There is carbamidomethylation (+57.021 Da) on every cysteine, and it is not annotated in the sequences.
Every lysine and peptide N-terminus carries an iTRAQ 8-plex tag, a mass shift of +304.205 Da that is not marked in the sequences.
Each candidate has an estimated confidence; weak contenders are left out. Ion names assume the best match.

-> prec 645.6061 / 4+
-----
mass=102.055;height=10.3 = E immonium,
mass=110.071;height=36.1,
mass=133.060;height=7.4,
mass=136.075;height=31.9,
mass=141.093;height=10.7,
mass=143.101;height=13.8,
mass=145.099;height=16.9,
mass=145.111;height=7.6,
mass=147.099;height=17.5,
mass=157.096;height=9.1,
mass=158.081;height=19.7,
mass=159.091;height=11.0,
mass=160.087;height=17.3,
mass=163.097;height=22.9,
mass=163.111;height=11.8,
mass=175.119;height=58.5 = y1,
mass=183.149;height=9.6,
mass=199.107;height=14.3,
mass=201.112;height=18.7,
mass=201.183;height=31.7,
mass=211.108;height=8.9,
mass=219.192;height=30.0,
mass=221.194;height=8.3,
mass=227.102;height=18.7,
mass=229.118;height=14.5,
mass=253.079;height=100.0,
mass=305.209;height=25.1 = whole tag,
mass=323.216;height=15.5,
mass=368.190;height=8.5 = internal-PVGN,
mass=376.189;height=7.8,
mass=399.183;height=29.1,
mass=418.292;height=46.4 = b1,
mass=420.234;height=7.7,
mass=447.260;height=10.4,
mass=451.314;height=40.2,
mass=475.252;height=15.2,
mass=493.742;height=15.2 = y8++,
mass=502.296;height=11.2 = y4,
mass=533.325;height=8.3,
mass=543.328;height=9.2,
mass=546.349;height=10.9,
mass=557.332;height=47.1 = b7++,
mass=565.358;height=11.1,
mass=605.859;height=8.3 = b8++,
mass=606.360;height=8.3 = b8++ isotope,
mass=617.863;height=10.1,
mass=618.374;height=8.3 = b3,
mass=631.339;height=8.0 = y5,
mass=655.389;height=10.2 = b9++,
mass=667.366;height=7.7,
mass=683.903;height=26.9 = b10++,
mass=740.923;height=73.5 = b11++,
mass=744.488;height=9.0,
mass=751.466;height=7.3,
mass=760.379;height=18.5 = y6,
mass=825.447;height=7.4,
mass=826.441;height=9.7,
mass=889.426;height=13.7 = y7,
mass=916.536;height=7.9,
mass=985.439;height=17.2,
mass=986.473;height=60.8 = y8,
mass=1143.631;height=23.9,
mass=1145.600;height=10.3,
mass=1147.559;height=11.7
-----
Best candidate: IAEREPLPVGNLPEEEVLDR [99%]
Mods: only the fixed ones
Molecular formula: C106[13C]7H187N30[15N]O37
Precursor mass error: +1.7 ppm
Share of listed intensity explained: 37%
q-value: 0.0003
From protein: Protein PALS1 (C7M84_012786, A0A3R7M7A1)
Taxon: Penaeus vannamei
Order not fixed by the main ion series: A2-E3, R4-L7, V17-D19

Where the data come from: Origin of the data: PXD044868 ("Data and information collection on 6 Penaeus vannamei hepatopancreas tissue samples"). The origin of the sample is Penaeus vannamei. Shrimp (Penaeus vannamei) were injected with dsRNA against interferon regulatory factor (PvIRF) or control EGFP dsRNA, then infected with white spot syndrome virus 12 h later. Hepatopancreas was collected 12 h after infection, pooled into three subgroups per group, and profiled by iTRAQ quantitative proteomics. Experimental condition: material: hepatopancreas; treatment: white spot syndrome virus infection; time: 12 h post infection. Digestion was done with trypsin. Spectrometer: Q Exactive HF.